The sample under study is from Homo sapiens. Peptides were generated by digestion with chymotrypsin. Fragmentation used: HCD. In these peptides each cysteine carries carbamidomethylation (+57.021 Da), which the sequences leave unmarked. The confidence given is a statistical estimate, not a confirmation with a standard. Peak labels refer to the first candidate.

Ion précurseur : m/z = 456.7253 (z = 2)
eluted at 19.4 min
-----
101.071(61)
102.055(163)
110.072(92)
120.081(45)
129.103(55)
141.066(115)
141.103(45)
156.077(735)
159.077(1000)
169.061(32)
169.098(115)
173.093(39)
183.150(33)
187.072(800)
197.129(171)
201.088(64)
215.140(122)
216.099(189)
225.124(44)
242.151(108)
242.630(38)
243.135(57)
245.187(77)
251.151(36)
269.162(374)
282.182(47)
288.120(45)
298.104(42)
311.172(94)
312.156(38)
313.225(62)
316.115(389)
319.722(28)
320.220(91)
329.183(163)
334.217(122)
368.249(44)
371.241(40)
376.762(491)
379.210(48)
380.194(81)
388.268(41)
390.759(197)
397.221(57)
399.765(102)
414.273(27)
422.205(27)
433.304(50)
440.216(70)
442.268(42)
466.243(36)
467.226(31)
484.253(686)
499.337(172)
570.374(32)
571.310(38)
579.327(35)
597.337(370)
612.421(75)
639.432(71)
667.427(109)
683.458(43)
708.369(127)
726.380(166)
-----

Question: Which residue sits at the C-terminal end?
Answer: The residue is histidine (H).

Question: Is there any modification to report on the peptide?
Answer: No modification to report.

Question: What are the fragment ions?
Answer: y1 +H at 156.077, y2 +I at 269.162, y3 +Q at 397.221, y4 +S at 484.253, y4^2 at 242.630, y5 +I at 597.337, y6 +E at 726.380, b2 +DA at 187.072, b3 +E at 316.115, y2-H2O at 251.151, y3-H2O at 379.210, y3-NH3 at 380.194, y4-H2O at 466.243, y4-NH3 at 467.226, y5-H2O at 579.327, y6-H2O at 708.369, b2-H2O at 169.061, b3-H2O at 298.104, a2 at 159.077, a3 at 288.120, internal AE-CO at 173.093, internal AE at 201.088, internal EI-CO at 215.140, internal SQ at 216.099, internal EI-H2O at 225.124, internal QI at 242.151, internal EI at 243.135, internal ISQ-H2O at 311.172, internal ISQ at 329.183, internal ISQI at 442.268, imm Q at 101.071, imm E at 102.055, imm H at 110.072

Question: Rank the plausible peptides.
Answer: DAEISQIH
Estimated confidence: 0.99

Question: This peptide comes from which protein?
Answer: Keratin, type II cytoskeletal 2 epidermal (KRT2, P35908), residues 318 to 325.